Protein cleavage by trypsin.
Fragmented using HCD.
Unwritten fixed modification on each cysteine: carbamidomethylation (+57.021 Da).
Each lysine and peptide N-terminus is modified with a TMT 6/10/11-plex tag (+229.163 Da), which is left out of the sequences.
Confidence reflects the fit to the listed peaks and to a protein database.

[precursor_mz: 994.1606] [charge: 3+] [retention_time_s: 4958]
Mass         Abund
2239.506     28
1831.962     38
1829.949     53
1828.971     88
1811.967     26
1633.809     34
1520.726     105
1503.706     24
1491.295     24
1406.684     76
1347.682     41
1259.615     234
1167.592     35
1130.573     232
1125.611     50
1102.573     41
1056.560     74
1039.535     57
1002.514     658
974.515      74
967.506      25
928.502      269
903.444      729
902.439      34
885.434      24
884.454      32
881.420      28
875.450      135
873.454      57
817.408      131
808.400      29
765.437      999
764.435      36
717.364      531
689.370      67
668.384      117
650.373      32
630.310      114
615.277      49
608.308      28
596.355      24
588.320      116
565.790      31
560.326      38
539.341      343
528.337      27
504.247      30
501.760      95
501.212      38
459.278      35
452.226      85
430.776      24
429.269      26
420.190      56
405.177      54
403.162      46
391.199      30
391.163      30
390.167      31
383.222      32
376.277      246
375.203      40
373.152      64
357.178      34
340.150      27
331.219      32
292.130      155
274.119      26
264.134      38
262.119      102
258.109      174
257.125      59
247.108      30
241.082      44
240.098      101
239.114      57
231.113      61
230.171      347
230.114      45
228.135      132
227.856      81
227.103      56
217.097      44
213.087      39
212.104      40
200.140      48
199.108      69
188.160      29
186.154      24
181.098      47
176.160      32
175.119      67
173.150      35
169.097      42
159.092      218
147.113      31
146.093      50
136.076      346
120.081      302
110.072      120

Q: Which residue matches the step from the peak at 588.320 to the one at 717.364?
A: Gap 129.044: glutamate (E), residue mass 129.043.

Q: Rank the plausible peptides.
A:
* TQEEWVQEFNLYQQYPEYK [very high, 99%]

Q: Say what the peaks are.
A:
120.081	F immonium
136.076	Y immonium
159.092	W immonium
199.108	int. PE-CO
200.140	int. VQ-CO
227.103	int. PE
228.135	int. VQ
230.114	int. QE-CO
230.171	whole tag
240.098	int. QE-H2O
257.125	int. QQ
258.109	int. QE
262.119	int. FN
264.134	int. YQ-CO
292.130	int. YQ
331.219	b1+
357.178	int. VQE
373.152	int. EFN-H2O
375.203	int. FNL
376.277	y1+
383.222	y4++
390.167	int. YPE
391.163	int. EFN
391.199	int. NLY
405.177	int. QEF
420.190	int. YQQ
459.278	b2+
504.247	int. VQEF
539.341	y2+
560.326	a3+
588.320	b3+
650.373	y3-H2O+
668.384	y3+
689.370	a4+
717.364	b4+
765.437	y4+
875.450	a5+
885.434	b5-H2O+
903.444	b5+
928.502	y5+
974.515	a6+
1002.514	b6+
1039.535	y14++
1056.560	y6+
1102.573	a7+
1130.573	b7+
1167.592	y7-NH3+
1259.615	b8+
1347.682	y8+
1406.684	b9+
1503.706	b10-NH3+
1520.726	b10+
1633.809	b11+